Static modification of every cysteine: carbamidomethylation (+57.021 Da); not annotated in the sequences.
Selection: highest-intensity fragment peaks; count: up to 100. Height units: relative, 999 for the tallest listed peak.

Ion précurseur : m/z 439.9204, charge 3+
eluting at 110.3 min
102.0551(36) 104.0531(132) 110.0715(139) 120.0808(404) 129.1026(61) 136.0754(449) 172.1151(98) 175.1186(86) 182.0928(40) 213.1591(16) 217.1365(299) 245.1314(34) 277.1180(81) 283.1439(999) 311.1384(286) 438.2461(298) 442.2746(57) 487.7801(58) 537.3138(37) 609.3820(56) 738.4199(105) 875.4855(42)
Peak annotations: [(175.1186, "y1"), (609.3820, "y5"), (738.4199, "y6"), (875.4855, "y7"), (438.2461, "y7(2+)"), (487.7801, "y8(2+)"), (537.3138, "y9(2+)"), (245.1314, "b2"), (217.1365, "a2"), (102.0551, "imm E"), (104.0531, "imm M"), (110.0715, "imm H")]
Putative peptide: MIVVHELAHLR (very high)
PTMs: none; Chemical formula: C59H100N18O14S; Calculated mass: 1316.7387 Da; Error: +0.5 ppm; Matched intensity: 35%; Neutral mass: 1316.739 Da; Order not fixed by the main ion series: M1-I2, L7-L10

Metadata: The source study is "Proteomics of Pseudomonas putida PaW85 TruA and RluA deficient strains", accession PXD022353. Biological source: Pseudomonas putida KT2440. Sample details: strain: PaW85 (KT2440 isogenic); material: whole cells; genotype: rluA deletion; medium: M9 glucose + casamino acids; time: mid-log phase. The digest was prepared with trypsin. Recorded on LTQ Orbitrap XL.